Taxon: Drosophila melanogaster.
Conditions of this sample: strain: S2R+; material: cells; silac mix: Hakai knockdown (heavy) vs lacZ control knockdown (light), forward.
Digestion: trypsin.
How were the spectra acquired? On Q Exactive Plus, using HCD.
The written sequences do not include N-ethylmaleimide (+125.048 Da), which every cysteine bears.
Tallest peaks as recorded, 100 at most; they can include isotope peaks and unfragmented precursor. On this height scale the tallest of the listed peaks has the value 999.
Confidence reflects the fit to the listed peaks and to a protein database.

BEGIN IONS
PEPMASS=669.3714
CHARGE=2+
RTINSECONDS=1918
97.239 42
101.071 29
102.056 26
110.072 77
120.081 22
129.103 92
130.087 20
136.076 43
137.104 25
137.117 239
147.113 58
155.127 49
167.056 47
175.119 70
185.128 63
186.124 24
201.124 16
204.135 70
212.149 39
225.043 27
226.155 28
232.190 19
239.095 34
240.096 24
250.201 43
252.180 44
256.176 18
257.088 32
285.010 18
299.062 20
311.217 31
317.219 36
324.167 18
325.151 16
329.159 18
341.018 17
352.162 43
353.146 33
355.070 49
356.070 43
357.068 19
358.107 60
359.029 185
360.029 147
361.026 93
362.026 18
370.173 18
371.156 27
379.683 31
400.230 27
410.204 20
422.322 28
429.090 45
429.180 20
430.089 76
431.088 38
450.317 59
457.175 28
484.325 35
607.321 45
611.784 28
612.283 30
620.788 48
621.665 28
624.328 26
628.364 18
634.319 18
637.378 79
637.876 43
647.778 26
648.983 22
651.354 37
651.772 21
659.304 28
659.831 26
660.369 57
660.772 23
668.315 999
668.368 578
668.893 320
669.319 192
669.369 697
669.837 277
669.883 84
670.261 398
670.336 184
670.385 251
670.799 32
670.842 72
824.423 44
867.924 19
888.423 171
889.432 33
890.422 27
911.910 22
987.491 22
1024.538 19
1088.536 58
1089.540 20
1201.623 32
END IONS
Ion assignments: 669.37 p++ | 137.12 y1-H2O+ | 888.42 y8+ | 450.32 b4+ | 1088.54 y10+ | 660.37 p-H2O++ | 155.13 y1+ | 824.42 y8-CH4SO+ | 250.20 b2+ | 889.43 y8+ isotope | 1201.62 y11+ | 422.32 a4+ | 102.06 imm E | 987.49 y9+ | 1089.54 y10+ isotope | 232.19 b2-H2O+ | 1024.54 y10-CH4SO+ | 256.18 y2+
Sequence: K[+8.0142]LTVPSM[+15.9949]EATTK[+8.0142] - secure, 99%
Calculated monoisotopic mass: 1336.7243 Da
Share of listed intensity explained: 21%
Bond coverage: 6 of 11
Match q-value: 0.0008
Measured neutral mass: 1336.728 Da
Order taken from the database: P5-T10